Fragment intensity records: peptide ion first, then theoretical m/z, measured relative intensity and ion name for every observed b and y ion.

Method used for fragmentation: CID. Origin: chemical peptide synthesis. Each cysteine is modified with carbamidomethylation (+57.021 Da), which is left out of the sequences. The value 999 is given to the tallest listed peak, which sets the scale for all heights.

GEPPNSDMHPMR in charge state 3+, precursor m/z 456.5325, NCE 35
175.119	1	y1
187.071	132	b2
202.110	1	y3(2+)
270.639	2	y4(2+)
284.124	9	b3
306.159	1	y2
336.159	54	y5(2+)
403.212	12	y3
437.189	17	y7(2+)
483.193	2	b9(2+)
494.210	5	y8(2+)
495.220	4	b5
531.719	2	b10(2+)
540.271	6	y4
542.737	105	y9(2+)
582.252	10	b6
591.263	999	y10(2+)
597.239	1	b11(2+)
671.312	2	y5
697.279	7	b7
873.371	1	y7
965.378	1	b9

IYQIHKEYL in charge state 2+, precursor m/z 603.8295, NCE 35
276.655	3	y4(2+)
277.155	133	b2
295.165	144	y2
328.182	1	b5(2+)
345.184	8	y5(2+)
392.229	13	b6(2+)
405.213	267	b3
424.208	13	y3
456.751	457	b7(2+)
465.756	107	y7(2+)
518.297	54	b4
538.282	999	b8(2+)
547.287	486	y8(2+)
552.303	238	y4
655.356	161	b5
689.362	376	y5
783.451	87	b6
802.446	268	y6
912.494	250	b7
930.504	193	y7
1075.557	27	b8
1093.568	35	y8

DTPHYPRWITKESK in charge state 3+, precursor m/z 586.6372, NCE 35
182.097	4	y3(2+)
217.082	61	b2
226.100	59	b4(2+)
234.145	182	y2
246.145	17	y4(2+)
307.632	8	b5(2+)
314.135	45	b3
353.211	10	y6(2+)
356.158	49	b6(2+)
363.187	25	y3
434.209	43	b7(2+)
446.250	17	y7(2+)
451.194	72	b4
491.282	26	y4
524.301	105	y8(2+)
527.249	70	b8(2+)
572.827	312	y9(2+)
592.330	30	y5
614.257	74	b5
634.315	44	b10(2+)
654.359	536	y10(2+)
698.362	132	b11(2+)
705.414	81	y6
711.310	46	b6
722.888	470	y11(2+)
762.883	537	b12(2+)
771.415	999	y12(2+)
806.399	422	b13(2+)
821.939	25	y13(2+)
867.411	11	b7
891.493	24	y7
1047.595	1	y8
1053.490	4	b8
1144.647	10	y9
1166.574	4	b9
1267.622	1	b10
1307.711	3	y10
1395.717	1	b11

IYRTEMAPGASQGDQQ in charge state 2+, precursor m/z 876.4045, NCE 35
275.135	10	y2
277.155	1	b2
390.162	6	y3
433.256	27	b3
447.183	22	y4
510.253	1	b9(2+)
534.303	11	b4
545.771	1	b10(2+)
575.242	40	y5
589.287	16	b11(2+)
653.316	4	b12(2+)
662.274	135	y6
663.346	77	b5
733.311	18	y7
738.331	26	y14(2+)
739.341	21	b14(2+)
790.333	14	y8
794.387	289	b6
803.370	152	b15(2+)
819.862	8	y15(2+)
865.424	999	b7
887.385	776	y9
958.422	218	y10
962.476	15	b8
1019.498	26	b9
1089.463	42	y11
1090.535	205	b10
1177.567	69	b11
1218.505	13	y12
1305.626	90	b12
1319.553	44	y13
1362.647	21	b13
1475.654	8	y14
1477.674	62	b14
1605.733	11	b15
1638.718	1	y15

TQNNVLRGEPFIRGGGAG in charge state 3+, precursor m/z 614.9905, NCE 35
204.098	3	y3
230.114	70	b2
261.119	5	y4
294.167	3	y7(2+)
318.141	8	y5
344.156	9	b3
367.701	6	y8(2+)
413.730	17	b7(2+)
416.227	421	y9(2+)
442.241	17	b8(2+)
458.199	21	b4
474.242	34	y6
480.749	33	y10(2+)
506.762	360	b9(2+)
509.259	12	y11(2+)
555.289	58	b10(2+)
557.268	81	b5
587.310	170	y12(2+)
587.326	170	y7
628.823	22	b11(2+)
643.852	179	y13(2+)
670.352	20	b6
685.365	45	b12(2+)
693.386	72	y14(2+)
734.394	60	y8
750.408	146	y15(2+)
763.415	44	b13(2+)
791.926	81	b14(2+)
807.429	999	y16(2+)
820.437	27	b15(2+)
826.453	26	b7
831.447	476	y9
848.948	39	b16(2+)
871.458	56	y17(2+)
883.474	12	b8
884.466	44	b17(2+)
960.490	11	y10
1012.517	140	b9
1017.511	23	y11
1109.570	1	b10

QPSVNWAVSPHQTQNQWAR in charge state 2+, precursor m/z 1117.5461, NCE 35
412.219	2	b4
432.235	38	y3
526.262	3	b5
560.294	35	y4
584.784	3	y9(2+)
633.310	11	y10(2+)
666.328	8	b12(2+)
674.337	59	y5
676.826	23	y11(2+)
712.341	19	b6
726.361	15	y12(2+)
761.879	21	y13(2+)
783.378	14	b7
802.395	40	y6
854.919	122	y14(2+)
882.447	76	b8
901.932	9	b16(2+)
903.443	244	y7
961.474	54	y16(2+)
969.479	37	b9
1004.990	316	y17(2+)
1030.490	9	b18(2+)
1031.502	128	y8
1053.517	145	y18(2+)
1168.561	67	y9
1203.591	25	b11
1265.613	807	y10
1331.649	22	b12
1352.645	999	y11
1432.697	13	b13
1451.714	201	y12
1522.751	148	y13
1560.755	5	b14
1674.798	3	b15
1708.830	25	y14
1802.857	3	b16
1822.873	24	y15
1988.936	6	b17

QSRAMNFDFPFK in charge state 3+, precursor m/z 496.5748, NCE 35
147.113	20	y1
186.603	6	b3(2+)
216.098	14	b2
222.122	5	b4(2+)
269.655	79	y4(2+)
287.642	62	b5(2+)
294.181	60	y2
327.168	61	y5(2+)
344.663	127	b6(2+)
372.199	17	b3
391.234	501	y3
400.703	316	y6(2+)
418.198	55	b7(2+)
443.236	43	b4
457.724	224	y7(2+)
475.711	302	b8(2+)
523.244	30	y8(2+)
538.302	936	y4
549.245	51	b9(2+)
574.277	81	b5
597.772	23	b10(2+)
636.813	77	y10(2+)
653.329	999	y5
671.306	659	b11(2+)
680.329	177	y11(2+)
688.320	100	b6
800.398	369	y6
835.388	2	b7
914.441	119	y7
950.415	18	b8
1045.481	4	y8
1097.483	1	b9
1116.518	2	y9
1194.536	3	b10

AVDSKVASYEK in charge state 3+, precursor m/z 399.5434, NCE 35
138.581	1	y2(2+)
147.113	2	y1
171.113	78	b2
220.113	1	y3(2+)
251.137	1	b5(2+)
263.629	3	y4(2+)
276.155	1	y2
286.140	14	b3
299.148	4	y5(2+)
300.671	3	b6(2+)
336.190	4	b7(2+)
348.682	4	y6(2+)
373.172	2	b4
379.706	3	b8(2+)
412.729	6	y7(2+)
439.219	3	y3
456.245	48	y8(2+)
461.237	1	b9(2+)
501.267	6	b5
513.759	999	y9(2+)
526.251	14	y4
563.293	25	y10(2+)
597.288	8	y5
600.335	3	b6
671.372	1	b7
696.356	5	y6
758.404	1	b8
824.451	1	y7
921.468	1	b9